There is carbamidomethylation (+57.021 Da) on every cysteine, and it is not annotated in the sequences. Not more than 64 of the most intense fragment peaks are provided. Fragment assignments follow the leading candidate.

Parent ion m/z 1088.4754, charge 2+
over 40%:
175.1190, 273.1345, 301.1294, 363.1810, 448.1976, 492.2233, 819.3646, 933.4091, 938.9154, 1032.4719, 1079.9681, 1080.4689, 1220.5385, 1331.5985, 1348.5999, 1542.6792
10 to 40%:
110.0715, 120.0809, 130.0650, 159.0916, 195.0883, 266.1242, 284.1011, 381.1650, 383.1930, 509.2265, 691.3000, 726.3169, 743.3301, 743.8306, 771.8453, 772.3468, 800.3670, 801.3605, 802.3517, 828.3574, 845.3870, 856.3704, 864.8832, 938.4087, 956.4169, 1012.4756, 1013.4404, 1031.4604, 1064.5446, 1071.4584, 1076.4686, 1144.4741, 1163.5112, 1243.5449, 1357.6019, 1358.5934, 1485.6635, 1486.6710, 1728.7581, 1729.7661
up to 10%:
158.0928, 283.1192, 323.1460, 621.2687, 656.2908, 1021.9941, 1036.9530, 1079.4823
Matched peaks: 110.0715: Imm-H | 120.0809: Imm-F | 158.0928: y1-17 | 159.0916: Imm-W | 175.1190: y1 | 195.0883: int GH | 266.1242: int HQ | 273.1345: a2 | 283.1192: b2-18 | 284.1011: b2-17 | 301.1294: b2 | 323.1460: int GHQ | 363.1810: y3 | 381.1650: int WGH | 448.1976: b3 | 492.2233: y4 | 509.2265: int WGHQ | 621.2687: y5 | 691.3000: b5 | 743.3301: y13^2 | 743.8306: y13^2 iso1 | 771.8453: y14^2 | 772.3468: y14^2 iso1 | 800.3670: a6 | 801.3605: y7-18 | 819.3646: y7 | 828.3574: b6 | 856.3704: y15-17^2 | 864.8832: y15^2 | 933.4091: y8 | 938.4087: y16^2 | 938.9154: y16^2 iso1 | 956.4169: b7 | 1013.4404: b8 | 1031.4604: y17^2 | 1032.4719: y9 | 1079.4823: precursor-18^2 | 1079.9681: precursor-17^2 | 1080.4689: precursor-17^2 iso1 | 1144.4741: b9 | 1163.5112: y10 | 1220.5385: y11 | 1243.5449: b10 | 1348.5999: y12 | 1485.6635: y13 | 1486.6710: y13 iso1 | 1542.6792: y14 | 1728.7581: y15
Match: NWFWGHQGMVNPTEEGMR
Match probability: 0.99
Elemental formula: C96H134N28O27S2; Precursor error: -2.4 ppm; Intensity explained: 85%; Backbone bonds with an ion: 15 of 17; Protein: Cytochrome P450 4F2 (CYP4F2, P78329); Species: Homo sapiens; Precursor neutral mass: 2174.936 Da

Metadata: The sample derives from Homo sapiens. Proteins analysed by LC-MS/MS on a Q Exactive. Sample conditions: method: Q Exactive, LC-MS/MS. The proteins were cleaved with trypsin. Fragmented using HCD.